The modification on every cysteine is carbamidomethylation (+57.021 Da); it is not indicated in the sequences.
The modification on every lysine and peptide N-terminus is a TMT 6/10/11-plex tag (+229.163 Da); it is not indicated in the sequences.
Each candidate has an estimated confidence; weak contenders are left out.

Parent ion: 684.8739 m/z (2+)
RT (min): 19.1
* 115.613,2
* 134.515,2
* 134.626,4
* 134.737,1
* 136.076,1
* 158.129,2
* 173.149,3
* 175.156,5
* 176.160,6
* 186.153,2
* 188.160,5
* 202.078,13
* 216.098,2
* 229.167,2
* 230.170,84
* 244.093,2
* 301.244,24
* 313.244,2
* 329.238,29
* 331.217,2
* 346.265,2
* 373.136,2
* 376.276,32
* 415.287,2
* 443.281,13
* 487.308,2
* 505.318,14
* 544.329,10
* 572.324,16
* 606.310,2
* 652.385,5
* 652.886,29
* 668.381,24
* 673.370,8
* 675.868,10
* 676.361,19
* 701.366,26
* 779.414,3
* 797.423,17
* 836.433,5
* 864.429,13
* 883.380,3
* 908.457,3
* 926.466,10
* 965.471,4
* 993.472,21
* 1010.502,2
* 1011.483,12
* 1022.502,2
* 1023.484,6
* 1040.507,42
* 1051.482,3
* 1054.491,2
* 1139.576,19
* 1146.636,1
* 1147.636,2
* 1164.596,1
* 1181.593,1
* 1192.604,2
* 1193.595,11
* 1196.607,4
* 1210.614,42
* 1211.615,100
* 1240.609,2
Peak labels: 376.276 is y1 +K | 505.318 is y2 +E | 668.381 is y3 +Y | 797.423 is y4 +E | 926.466 is y5 +E | 1040.507 is y6 +N | 329.238 is b1 +V | 443.281 is b2 +N | 572.324 is b3 +E | 701.366 is b4 +E | 864.429 is b5 +Y | 993.472 is b6 +E | 487.308 is y2-H2O | 779.414 is y4-H2O | 908.457 is y5-H2O | 1022.502 is y6-H2O | 1023.484 is y6-NH3 | 301.244 is a1 | 415.287 is a2 | 544.329 is a3 | 673.370 is a4 | 836.433 is a5 | 965.471 is a6 | 675.868 is precursor-H2O^2 | 676.361 is precursor-NH3^2 | 216.098 is int. NE-CO | 244.093 is int. NE | 373.136 is int. NEE | 136.076 is Y immonium | 230.170 is whole tag
Sequences that fit:
- VNEEYEK [high, 99%]
Mods: only the fixed ones
Calculated monoisotopic mass: 1367.7338 Da
Error: -0.4 ppm
Backbone bonds with an ion: 6 of 6
Protein match: Uncharacterized protein (EU348_06395, A0A411DKH6)
Residues: 56-62
Precursor neutral mass: 1367.733 Da
Residues the ladder does not order: none

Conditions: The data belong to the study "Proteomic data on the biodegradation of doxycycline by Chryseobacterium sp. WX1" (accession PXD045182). In terms of species, the sample is from Chryseobacterium sp. P567. Sample details: strain: WX1; material: cells; time: 24 h; medium: doxycycline degradation medium. enzyme=trypsin. Instrument used: Orbitrap Exploris 480. Fragmentation used: HCD.